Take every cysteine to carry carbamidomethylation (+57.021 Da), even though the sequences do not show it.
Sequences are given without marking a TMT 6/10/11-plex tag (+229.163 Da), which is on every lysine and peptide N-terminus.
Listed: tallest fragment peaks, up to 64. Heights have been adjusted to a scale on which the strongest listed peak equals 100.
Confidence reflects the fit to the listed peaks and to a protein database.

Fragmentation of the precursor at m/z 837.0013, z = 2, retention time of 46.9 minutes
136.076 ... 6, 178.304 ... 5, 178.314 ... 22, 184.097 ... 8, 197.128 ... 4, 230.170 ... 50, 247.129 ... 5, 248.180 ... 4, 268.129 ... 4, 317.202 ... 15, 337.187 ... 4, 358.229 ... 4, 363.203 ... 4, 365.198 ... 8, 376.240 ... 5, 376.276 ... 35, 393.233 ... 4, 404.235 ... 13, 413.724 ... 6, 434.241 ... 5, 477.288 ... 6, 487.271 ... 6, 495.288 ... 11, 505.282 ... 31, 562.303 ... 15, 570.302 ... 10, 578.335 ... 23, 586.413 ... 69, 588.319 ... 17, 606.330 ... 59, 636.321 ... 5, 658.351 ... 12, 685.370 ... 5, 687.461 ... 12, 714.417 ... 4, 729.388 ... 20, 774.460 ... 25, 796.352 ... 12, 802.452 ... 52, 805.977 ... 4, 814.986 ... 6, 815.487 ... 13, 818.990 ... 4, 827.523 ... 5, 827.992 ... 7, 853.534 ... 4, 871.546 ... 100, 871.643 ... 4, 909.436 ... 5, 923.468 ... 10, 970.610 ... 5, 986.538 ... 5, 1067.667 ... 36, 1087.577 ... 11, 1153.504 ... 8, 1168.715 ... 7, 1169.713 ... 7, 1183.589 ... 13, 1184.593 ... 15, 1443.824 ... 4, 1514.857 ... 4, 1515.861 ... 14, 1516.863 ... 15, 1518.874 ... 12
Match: SSTTPVPSTPLK
Estimated confidence: near certain
Elemental formula: C69[13C]8H131N15[15N]2O23; Theoretical neutral mass: 1671.9813 Da; Error: +4.0 ppm; Cleavages seen: 9 of 11; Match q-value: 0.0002; Order not shown by the fragments: P7-S8, P10-L11
Fragment annotation: int. PV (197.13) | tag ion (230.17) | b1 (317.20) | a2 (376.24) | y1 (376.28) | b2 (404.24) | a3 (477.29) | b3-H2O (487.27) | b3 (505.28) | a4 (578.34) | y3 (586.41) | b4-H2O (588.32) | b4 (606.33) | b5-H2O (685.37) | y4 (687.46) | a6 (774.46) | b6 (802.45) | p-H2O 2+ (827.99) | y6-H2O (853.53) | y6 (871.55) | y7 (970.61) | b8 (986.54) | y8 (1067.67) | b9 (1087.58) | y9 (1168.72) | y9 iso1 (1169.71)

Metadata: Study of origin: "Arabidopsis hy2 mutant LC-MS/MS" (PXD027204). This sample is of Arabidopsis thaliana origin. Sample conditions: strain: Col-4; material: seedlings; genotype: wild type; medium: half-strength Murashige and Skoog, 1% sucrose, agar; fraction: 5. The protease here was trypsin. Mass spectrometer Orbitrap Fusion Lumos, fragmentation HCD.